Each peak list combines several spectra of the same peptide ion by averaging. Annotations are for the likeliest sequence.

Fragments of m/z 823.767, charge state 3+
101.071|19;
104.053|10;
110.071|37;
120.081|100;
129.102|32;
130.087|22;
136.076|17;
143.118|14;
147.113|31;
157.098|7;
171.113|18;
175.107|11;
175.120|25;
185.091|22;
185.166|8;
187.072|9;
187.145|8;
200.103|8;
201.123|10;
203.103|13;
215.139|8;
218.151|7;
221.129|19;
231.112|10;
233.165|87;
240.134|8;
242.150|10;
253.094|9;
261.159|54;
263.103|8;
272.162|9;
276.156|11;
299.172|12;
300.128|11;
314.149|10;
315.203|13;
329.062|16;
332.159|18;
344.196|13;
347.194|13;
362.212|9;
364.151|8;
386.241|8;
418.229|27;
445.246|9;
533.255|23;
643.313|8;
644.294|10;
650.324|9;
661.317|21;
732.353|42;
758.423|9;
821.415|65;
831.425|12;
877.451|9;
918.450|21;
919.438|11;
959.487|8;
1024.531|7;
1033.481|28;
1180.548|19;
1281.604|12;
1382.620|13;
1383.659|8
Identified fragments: imm Q at 101.071; imm F at 120.081; y1-H2O at 129.102; y1-NH3 at 130.087; y1 at 147.113; b5++ at 272.162; y2 at 276.156; VAQ internal at 299.172; a3 at 315.203; IFT-H2O internal at 344.196; y3 at 347.194; IFT internal at 362.212; TFD internal at 364.151; y4 at 418.229; y5 at 533.255; y6-H2O at 643.313; y6-NH3 at 644.294; y6 at 661.317; y7 at 732.353; y8 at 831.425; y16-NH3++ at 877.451; y9 at 918.450; y9 isotope at 919.438; y10 at 1033.481; y11 at 1180.548; y12 at 1281.604
Possible sequences:
1. VKDLSGVKIFTTFDSVAQDAAEK: 0.99
Modified residues: none | Cleavages seen: 13 of 22 | Protein: Penicillin-binding protein 1B (mrcB, P02919) | Position in protein: 430-452 | Taxon: Escherichia coli

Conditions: The material is from Escherichia coli. Fragmentation mode: HCD.